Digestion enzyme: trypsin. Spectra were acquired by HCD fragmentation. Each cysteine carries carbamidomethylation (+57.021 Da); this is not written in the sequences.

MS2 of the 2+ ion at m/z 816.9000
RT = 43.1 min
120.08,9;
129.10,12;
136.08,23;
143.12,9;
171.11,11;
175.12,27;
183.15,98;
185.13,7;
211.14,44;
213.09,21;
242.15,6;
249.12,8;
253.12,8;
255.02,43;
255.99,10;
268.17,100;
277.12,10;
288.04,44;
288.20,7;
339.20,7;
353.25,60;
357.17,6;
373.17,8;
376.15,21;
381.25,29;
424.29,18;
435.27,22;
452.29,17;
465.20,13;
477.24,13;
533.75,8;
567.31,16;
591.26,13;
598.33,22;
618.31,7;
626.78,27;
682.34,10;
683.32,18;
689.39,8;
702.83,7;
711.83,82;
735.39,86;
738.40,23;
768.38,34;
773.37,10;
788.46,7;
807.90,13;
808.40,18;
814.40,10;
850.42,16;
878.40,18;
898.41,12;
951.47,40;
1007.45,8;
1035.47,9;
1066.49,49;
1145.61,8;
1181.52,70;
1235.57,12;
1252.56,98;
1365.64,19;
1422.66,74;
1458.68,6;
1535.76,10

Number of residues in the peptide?
14 residues in total.

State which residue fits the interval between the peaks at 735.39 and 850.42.
The two peaks differ by 115.03; this matches aspartate (D), residue mass 115.03.

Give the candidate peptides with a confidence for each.
PLGLAN[+0.9840]DTDHYFLR
Assignment confidence: 90%

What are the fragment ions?
120.08 (F immonium), 136.08 (Y immonium), 143.12 (internal LG-CO), 171.11 (internal LG), 175.12 (y1), 183.15 (a2), 185.13 (internal LA), 211.14 (b2), 242.15 (internal GLA), 268.17 (b3), 288.20 (y2), 353.25 (a4), 357.17 (internal GLAN[+0.9840]), 381.25 (b4), 424.29 (a5), 435.27 (y3), 452.29 (b5), 533.75 (y8^2), 567.31 (b6), 591.26 (y9^2), 598.33 (y4), 626.78 (y10^2), 682.34 (b7), 683.32 (y11^2), 702.83 (y12-H2O^2), 711.83 (y12^2), 735.39 (y5), 768.38 (y13^2), 807.90 (prec-H2O^2), 808.40 (prec-H2O^2+i), 850.42 (y6), 898.41 (b9), 951.47 (y7), 1035.47 (b10), 1066.49 (y8), 1181.52 (y9), 1252.56 (y10), 1365.64 (y11), 1422.66 (y12), 1458.68 (b13), 1535.76 (y13)

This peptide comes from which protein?
GPI-anchor transamidase component PIGT (PIGT, Q969N2), residues 159 to 172.